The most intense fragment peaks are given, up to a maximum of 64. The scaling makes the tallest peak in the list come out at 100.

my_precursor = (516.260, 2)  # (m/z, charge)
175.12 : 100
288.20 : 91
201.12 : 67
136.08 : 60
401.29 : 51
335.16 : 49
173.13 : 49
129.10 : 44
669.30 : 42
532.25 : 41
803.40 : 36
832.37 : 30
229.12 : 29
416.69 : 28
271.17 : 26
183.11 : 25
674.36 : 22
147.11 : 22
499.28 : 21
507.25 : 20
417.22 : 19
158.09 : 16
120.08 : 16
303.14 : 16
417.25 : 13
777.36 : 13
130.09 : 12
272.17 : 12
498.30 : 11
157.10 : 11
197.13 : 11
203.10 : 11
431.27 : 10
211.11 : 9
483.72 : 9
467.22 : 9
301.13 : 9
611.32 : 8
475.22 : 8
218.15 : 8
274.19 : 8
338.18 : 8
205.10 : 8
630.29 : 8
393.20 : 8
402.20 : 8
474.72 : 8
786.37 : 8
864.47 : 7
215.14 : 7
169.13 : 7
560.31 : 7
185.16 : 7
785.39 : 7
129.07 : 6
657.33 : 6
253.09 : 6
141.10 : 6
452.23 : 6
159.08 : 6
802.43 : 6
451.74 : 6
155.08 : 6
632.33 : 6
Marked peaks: [(175.12, "y1"), (201.12, "a2"), (803.40, "y6"), (229.12, "b2"), (674.36, "y5"), (507.25, "precursor-H2O^2"), (158.09, "y1-NH3"), (431.27, "y3"), (211.11, "b2-H2O"), (393.20, "y6-H2O^2"), (402.20, "y6^2"), (786.37, "y6-NH3"), (560.31, "y4"), (785.39, "y6-H2O"), (657.33, "y5-NH3"), (452.23, "y7^2 M+1"), (451.74, "y7^2")]
Peptide candidates:
1. EVENEQKR, probability 0.99
Mods: none | Chemical formula: C41H70N14O17 | Calculated monoisotopic mass: 1030.5043 Da | Matched intensity: 29% | Peptide ends: one end was not made by the enzyme | Order taken from the database: Q6-K7

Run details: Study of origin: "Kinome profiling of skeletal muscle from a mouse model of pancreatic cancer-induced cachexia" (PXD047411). Source species: Mus musculus. Sample details: strain: C57BL/6J; material: quadriceps muscle; extract: multiplexed kinase inhibitor bead enrichment. Peptides were generated by digestion with trypsin. How were the spectra acquired? On Q Exactive HF, using HCD.